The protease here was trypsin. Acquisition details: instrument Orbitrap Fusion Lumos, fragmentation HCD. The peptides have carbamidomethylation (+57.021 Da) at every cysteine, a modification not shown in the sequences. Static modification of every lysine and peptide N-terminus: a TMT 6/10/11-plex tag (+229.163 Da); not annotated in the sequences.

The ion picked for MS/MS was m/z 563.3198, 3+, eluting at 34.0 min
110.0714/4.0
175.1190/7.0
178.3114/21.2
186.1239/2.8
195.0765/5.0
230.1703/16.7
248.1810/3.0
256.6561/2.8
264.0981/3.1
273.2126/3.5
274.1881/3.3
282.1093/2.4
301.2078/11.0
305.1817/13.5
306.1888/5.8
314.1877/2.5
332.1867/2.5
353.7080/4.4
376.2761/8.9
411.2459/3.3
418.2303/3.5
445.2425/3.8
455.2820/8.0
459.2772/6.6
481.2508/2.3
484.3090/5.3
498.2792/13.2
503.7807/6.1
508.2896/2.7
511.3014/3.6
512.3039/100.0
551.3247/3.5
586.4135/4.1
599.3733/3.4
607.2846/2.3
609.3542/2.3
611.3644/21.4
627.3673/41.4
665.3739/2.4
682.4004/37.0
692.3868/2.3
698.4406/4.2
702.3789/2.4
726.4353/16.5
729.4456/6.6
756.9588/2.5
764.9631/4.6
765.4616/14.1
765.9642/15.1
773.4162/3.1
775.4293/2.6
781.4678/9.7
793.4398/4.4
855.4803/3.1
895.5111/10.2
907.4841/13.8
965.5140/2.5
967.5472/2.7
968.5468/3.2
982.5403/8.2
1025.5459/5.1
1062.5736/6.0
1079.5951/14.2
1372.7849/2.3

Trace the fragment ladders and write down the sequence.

With m/z 563.3198 and charge 3+, the precursor has a neutral mass of 1686.938 Da.

y ions: C-terminus first, starting mass water plus a proton (19.018):
y1 175.1190: +156.1012 = R
y2 274.1881: +99.0691 = V
y3 411.2459: +137.0578 = H
y4 498.2792: +87.0333 = S
y5 611.3644: +113.0852 = L/I
y6 682.4004: +71.0360 = A
y7 781.4678: +99.0674 = V
y8 895.5111: +114.0433 = N
y9 982.5403: +87.0292 = S
y10 1079.5951: +97.0548 = P
Spacing between the final y ion and MH+: 608.35 = unidentified residues

The b series goes from the N-terminus, and its starting value is a proton (1.007):
b1 301.2078: +300.2005 = A with the terminal +229.16
b3 455.2820: +154.0742 = maybe G + P; order not shown
b4 512.3039: +57.0219 = G
b5 609.3542: +97.0503 = P
b7 793.4398: +184.0856 = maybe P + S; order not shown
b8 907.4841: +114.0443 = N

The steps fix A[154.0742 Da]GPPSNVALSHVR, where a mass stands for residues that they leave open. I and L are not distinguished.

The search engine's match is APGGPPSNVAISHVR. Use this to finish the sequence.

154.0742 Da is PG, whose residues add up to 154.074.
Peptide mass: 1686.937 Da (calculated).

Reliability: 0.99
Peaks accounted for: 110.0714 imm H | 175.1190 y1 | 230.1703 cleaved tag | 273.2126 a1 | 274.1881 y2 | 301.2078 b1 | 306.1888 y5 2+ | 411.2459 y3 | 455.2820 b3 | 481.2508 y4-NH3 | 484.3090 a4 | 498.2792 y4 | 512.3039 b4 | 609.3542 b5 | 611.3644 y5 | 665.3739 y6-NH3 | 682.4004 y6 | 775.4293 b7-H2O | 781.4678 y7 | 793.4398 b7 | 895.5111 y8 | 907.4841 b8 | 965.5140 y9-NH3 | 982.5403 y9 | 1062.5736 y10-NH3 | 1079.5951 y10